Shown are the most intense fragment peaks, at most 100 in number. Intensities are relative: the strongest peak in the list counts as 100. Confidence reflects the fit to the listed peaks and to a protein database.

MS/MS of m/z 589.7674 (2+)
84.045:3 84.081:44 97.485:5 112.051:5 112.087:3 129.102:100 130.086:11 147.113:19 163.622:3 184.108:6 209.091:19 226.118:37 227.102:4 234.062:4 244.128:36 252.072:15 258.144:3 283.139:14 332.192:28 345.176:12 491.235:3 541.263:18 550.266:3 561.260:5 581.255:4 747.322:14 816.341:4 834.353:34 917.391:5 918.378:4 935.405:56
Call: DKTSGENDGQK (almost certain, 99%)
Modifications: none | Elemental formula: C45H75N15O22 | Error: -0.7 ppm | Explained intensity: 81% | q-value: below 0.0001 | Neutral mass: 1177.520 Da | Residues whose order the peaks leave open: D1-K2, G5-E6, N7-D8, G9-Q10
Identified fragments:
immonium E-H2O 84.045
immonium K-NH3 84.081
y1-H2O 129.102
y1-NH3 130.086
y1 147.113
b2-H2O 226.118
b2-NH3 227.102
b2 244.128
y2-NH3 258.144
y3 332.192
b3 345.176
y5 561.260
parent-NH3²⁺ 581.255
y7 747.322
y8-H2O 816.341
y8 834.353
y9-H2O 917.391
y9-NH3 918.378
y9 935.405

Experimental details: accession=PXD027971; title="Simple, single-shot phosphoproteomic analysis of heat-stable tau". The study covers Macaca mulatta and Rattus norvegicus. The digesting enzyme was trypsin. Data acquired on Q Exactive.